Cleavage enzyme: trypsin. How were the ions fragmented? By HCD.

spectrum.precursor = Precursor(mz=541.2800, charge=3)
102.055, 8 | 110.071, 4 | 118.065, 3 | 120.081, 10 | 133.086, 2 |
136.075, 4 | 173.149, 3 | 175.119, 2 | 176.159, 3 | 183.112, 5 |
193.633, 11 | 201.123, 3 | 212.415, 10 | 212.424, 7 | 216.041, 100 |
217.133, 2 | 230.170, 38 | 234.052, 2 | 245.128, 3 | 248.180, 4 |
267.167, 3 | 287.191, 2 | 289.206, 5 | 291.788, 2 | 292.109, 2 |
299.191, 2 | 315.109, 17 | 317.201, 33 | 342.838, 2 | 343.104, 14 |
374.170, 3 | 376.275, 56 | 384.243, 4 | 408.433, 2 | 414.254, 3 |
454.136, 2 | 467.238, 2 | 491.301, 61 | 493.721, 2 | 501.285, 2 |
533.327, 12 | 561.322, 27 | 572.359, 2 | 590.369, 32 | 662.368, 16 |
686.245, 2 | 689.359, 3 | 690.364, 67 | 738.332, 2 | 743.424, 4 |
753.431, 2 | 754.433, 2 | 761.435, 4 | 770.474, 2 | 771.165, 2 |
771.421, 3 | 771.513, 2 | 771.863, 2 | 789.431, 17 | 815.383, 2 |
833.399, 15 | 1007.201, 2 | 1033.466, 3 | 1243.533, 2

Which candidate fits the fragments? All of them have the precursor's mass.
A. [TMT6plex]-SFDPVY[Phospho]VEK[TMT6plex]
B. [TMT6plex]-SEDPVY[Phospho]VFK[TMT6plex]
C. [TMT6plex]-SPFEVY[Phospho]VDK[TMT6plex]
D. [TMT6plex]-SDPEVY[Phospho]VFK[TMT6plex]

C fits best.

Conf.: 99%
Matched peaks:
102.055: E immonium
120.081: F immonium
136.075: Y immonium
216.041: Y(ph) immonium
217.133: int(PF-CO)
230.170: whole tag
245.128: int(PF)
289.206: a1
315.109: int(VY[Phospho]-CO)
317.201: b1
343.104: int(VY[Phospho])
374.170: int(PFE)
376.275: y1
414.254: b2
491.301: y2
533.327: a3
561.322: b3
572.359: y3-H2O
590.369: y3
662.368: a4
690.364: b4
761.435: a5
771.421: b5-H2O
789.431: b5
815.383: y4-H2O
833.399: y4